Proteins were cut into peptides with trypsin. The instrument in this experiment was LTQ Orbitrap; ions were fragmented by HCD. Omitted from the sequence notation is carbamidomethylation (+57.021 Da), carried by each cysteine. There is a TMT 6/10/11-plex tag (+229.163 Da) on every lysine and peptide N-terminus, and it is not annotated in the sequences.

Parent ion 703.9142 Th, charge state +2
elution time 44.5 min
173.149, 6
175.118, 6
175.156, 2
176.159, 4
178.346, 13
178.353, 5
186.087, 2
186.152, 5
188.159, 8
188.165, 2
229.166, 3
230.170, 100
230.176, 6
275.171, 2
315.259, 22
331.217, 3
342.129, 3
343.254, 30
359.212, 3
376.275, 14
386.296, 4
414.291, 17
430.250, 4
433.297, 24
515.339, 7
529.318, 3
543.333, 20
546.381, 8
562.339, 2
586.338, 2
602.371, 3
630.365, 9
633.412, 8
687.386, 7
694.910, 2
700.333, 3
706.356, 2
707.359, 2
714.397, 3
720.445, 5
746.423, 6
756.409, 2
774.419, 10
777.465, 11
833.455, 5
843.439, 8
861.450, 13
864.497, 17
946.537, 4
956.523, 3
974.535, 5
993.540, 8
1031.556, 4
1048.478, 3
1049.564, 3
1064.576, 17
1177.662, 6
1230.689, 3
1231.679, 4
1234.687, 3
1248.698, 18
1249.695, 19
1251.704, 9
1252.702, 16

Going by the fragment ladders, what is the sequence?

The uncharged mass of the precursor at m/z 703.9142 (2+) is 1405.814 Da.

y ladder, read from the C-terminal end, beginning with water plus a proton (19.018):
y1 376.275: +357.257 = K(+229.16)
y2 433.297: +57.022 = G
y3 546.381: +113.084 = L/I
y4 633.412: +87.031 = S
y5 720.445: +87.033 = S
y6 777.465: +57.020 = G
y7 864.497: +87.032 = S
y8 993.540: +129.043 = E
y9 1064.576: +71.036 = A
Between the last y ion and the whole peptide (MH+): 342.25 = L/I with the terminal +229.16

With a proton (1.007) as the starting point, the b ladder from the N-terminus reads:
b1 343.254: +342.247 = L/I with the terminal +229.16
b2 414.291: +71.037 = A
b3 543.333: +129.042 = E
b4 630.365: +87.032 = S
b5 687.386: +57.021 = G
b6 774.419: +87.033 = S
b7 861.450: +87.031 = S
b8 974.535: +113.085 = L/I
b9 1031.556: +57.021 = G
MH+ less water exceeds the last b ion by 357.25, corresponding to K(+229.16)

The peptide in the match is LAESGSSLGK, at 1405.818 Da by calculation. The steps do not tell L from I, so the letters chosen there are not shown by the ladders.

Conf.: very strong
Annotation: intact tag 230.170, b1 343.254, y2 433.297, a1 315.259, b3 543.333, b2 414.291, y9 1064.576, y7 864.497, y1 376.275, b7 861.450, y6 777.465, b6 774.419, b4 630.365, y8 993.540, y4 633.412, y3 546.381, b7-H2O 843.439, b5 687.386, a3 515.339, a6 746.423, a7 833.455, b8 974.535, y5 720.445, a2 386.296, a8 946.537, b9 1031.556, a4 602.371, b8-H2O 956.523, p-H2O^2 694.910, b6-H2O 756.409